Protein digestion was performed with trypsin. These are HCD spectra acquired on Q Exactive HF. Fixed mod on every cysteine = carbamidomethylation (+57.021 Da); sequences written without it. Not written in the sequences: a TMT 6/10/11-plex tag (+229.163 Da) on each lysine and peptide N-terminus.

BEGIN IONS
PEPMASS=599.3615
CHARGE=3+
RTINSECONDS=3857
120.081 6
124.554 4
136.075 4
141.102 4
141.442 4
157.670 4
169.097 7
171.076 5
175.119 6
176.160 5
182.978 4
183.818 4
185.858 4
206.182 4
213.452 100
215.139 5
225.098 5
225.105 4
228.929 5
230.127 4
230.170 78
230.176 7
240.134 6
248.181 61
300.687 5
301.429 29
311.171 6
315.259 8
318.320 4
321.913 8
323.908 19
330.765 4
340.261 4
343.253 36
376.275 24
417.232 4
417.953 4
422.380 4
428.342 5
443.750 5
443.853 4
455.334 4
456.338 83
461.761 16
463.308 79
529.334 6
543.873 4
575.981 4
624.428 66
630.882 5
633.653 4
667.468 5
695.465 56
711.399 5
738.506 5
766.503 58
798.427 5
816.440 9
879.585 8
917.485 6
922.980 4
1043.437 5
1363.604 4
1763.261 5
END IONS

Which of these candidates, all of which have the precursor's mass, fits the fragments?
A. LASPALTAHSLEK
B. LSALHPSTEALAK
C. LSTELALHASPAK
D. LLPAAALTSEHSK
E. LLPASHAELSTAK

Result: D, LLPAAALTSEHSK. Matching the b and y ions to the spectrum gives 2 for A, 2 for B, 2 for C, 11 for D and 4 for E.

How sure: 99%
Explained peaks: y1 (376.275); y2 (463.308); y3++ (300.687); y5 (816.440); y6 (917.485); b1 (343.253); b2 (456.338); b4 (624.428); b5 (695.465); b6 (766.503); b7 (879.585); y4-H2O (711.399); y5-H2O (798.427); a1 (315.259); a2 (428.342); a5 (667.468); a6 (738.506); internal-PA-CO (141.102); internal-PA (169.097); internal-LT (215.139); internal-HS (225.098); internal-PAA (240.134); internal-PAAA (311.171); cleaved tag (230.170)